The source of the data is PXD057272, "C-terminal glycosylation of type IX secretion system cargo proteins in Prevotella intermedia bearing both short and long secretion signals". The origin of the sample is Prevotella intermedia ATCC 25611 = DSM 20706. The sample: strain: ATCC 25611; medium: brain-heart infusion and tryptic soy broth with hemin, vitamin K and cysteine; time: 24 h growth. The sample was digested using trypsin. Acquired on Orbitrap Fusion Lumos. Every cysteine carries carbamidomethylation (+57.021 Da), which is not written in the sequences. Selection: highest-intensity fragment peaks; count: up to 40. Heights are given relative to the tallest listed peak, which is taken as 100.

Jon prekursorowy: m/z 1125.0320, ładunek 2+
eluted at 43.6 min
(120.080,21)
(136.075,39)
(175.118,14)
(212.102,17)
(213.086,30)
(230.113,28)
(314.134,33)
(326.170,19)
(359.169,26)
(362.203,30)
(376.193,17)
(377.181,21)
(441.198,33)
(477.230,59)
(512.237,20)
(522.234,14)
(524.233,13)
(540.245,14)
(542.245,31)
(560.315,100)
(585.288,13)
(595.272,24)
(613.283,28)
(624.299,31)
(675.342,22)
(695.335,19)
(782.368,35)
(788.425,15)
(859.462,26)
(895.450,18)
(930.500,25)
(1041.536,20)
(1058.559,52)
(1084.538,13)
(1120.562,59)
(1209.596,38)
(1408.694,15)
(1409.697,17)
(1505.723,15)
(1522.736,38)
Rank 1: QTFYISNM(ox)QPQLSAFN(deam)GSAK 99%
Precursor error: +1.1 ppm; Share of listed intensity explained: 42%; Bonds covered: 10 of 19; Observed mass: 2248.049 Da; Order taken from the database: Q1-T2, I5-Q9, P10-Q11, G17-K20
What each peak is: [(120.080, "immonium F"), (136.075, "immonium Y"), (212.102, "b2-18"), (213.086, "b2-17"), (230.113, "b2"), (359.169, "b3-18"), (362.203, "y4"), (377.181, "b3"), (477.230, "y5"), (522.234, "b4-18"), (540.245, "b4"), (624.299, "y6"), (695.335, "y7"), (782.368, "y8"), (895.450, "y9"), (1120.562, "y11")]